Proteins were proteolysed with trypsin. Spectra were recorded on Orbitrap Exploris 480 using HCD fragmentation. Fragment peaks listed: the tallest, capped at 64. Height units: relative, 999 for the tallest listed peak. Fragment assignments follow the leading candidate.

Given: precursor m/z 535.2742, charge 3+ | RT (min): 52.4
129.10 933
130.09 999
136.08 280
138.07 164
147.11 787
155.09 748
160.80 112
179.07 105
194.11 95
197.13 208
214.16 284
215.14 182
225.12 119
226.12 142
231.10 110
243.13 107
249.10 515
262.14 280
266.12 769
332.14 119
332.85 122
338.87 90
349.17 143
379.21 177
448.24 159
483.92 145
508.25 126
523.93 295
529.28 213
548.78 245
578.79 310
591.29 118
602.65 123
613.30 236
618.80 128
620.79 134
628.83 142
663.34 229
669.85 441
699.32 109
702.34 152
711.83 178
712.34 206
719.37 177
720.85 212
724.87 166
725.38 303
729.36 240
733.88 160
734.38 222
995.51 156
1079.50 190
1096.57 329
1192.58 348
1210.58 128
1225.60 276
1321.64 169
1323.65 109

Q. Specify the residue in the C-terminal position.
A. Lysine, written K.

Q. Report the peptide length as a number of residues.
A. Residues: 13.

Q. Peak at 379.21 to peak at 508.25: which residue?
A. The observed gap, 129.04, agrees with the residue mass of glutamate (E), 129.04.

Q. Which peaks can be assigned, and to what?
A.
- y1-H2O, 129.10
- y1-NH3, 130.09
- imm(Y), 136.08
- y1, 147.11
- int IE-CO, 215.14
- int IE-H2O, 225.12
- int ET, 231.10
- int IE, 243.13
- b2-NH3, 249.10
- y2, 262.14
- b2, 266.12
- y3, 349.17
- b3, 379.21
- y4, 448.24
- b4, 508.25
- precursor-H2O³⁺, 529.28
- y9²⁺, 548.78
- b9²⁺, 578.79
- b5-H2O, 591.29
- y10²⁺, 613.30
- b11-NH3²⁺, 663.34
- y11²⁺, 669.85
- y6-NH3, 702.34
- y6, 719.37
- b12-NH3²⁺, 720.85
- y12-H2O²⁺, 724.87
- y12-NH3²⁺, 725.38
- b12²⁺, 729.36
- y12²⁺, 733.88
- y12²⁺ 13C, 734.38
- y8, 995.51
- y9, 1096.57
- y10, 1225.60

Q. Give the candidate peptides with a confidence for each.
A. HQIETYLRDVSDK
Conf.: 99%
Close rivals: none

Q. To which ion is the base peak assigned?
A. The ion at m/z 130.09 is y1-NH3, corresponding to the last residue (K), charge 1+ after loss of ammonia.